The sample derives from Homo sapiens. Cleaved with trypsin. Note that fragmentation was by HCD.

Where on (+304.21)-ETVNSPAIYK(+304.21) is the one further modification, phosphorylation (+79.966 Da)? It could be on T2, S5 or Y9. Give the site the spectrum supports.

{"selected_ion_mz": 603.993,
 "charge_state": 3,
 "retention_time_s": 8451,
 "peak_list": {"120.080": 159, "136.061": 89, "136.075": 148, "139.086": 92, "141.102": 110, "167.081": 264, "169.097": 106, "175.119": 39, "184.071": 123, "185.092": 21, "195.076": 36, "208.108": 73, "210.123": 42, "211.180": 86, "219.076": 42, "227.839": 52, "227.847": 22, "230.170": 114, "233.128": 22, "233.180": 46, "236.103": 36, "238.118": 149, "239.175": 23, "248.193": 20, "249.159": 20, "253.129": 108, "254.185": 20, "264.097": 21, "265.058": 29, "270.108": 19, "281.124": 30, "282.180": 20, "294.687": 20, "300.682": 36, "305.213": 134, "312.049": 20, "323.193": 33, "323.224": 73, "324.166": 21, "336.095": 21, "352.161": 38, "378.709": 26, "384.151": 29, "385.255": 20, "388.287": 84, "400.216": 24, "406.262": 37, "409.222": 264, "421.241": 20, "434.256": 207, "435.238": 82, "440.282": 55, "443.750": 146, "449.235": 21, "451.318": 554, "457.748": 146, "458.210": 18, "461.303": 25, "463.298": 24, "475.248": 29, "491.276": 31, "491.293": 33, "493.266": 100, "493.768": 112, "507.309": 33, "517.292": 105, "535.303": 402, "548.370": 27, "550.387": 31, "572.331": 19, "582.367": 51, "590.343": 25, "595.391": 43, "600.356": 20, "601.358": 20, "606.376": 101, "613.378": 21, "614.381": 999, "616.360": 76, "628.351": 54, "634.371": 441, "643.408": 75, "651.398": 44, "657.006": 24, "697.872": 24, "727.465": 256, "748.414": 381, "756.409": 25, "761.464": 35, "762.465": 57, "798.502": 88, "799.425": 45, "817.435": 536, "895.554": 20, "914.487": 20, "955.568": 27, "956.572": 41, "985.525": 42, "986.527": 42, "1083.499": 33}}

On the basis of b2 at 535.303, b3 at 634.371 and b4 at 748.414, the site that fits is S5, not T2. ion(s): y2 at 614.381, y3 at 727.465 and y4 at 798.502 | fits: S5 | does not fit: Y9. The peptide is (+304.21)-ETVNS(+79.97)PAIYK(+304.21); the site is S5.

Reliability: 0.99
Explained peaks:
- 136.08: imm. Y
- 141.10: int(PA-CO)
- 169.10: int(PA)
- 265.06: int(S(+79.97)P)
- 282.18: int(PAI)
- 305.21: intact tag
- 336.10: int(S(+79.97)PA)
- 406.26: a1
- 434.26: b1
- 451.32: y1
- 507.31: a2
- 517.29: b2-H2O
- 535.30: b2
- 606.38: a3
- 614.38: y2
- 616.36: b3-H2O
- 634.37: b3
- 727.47: y3
- 748.41: b4
- 798.50: y4
- 817.44: b5-H3PO4
- 895.55: y5
- 914.49: b6-H3PO4
- 985.53: b7-H3PO4
- 986.53: b7-H3PO4 iso1
- 1083.50: b7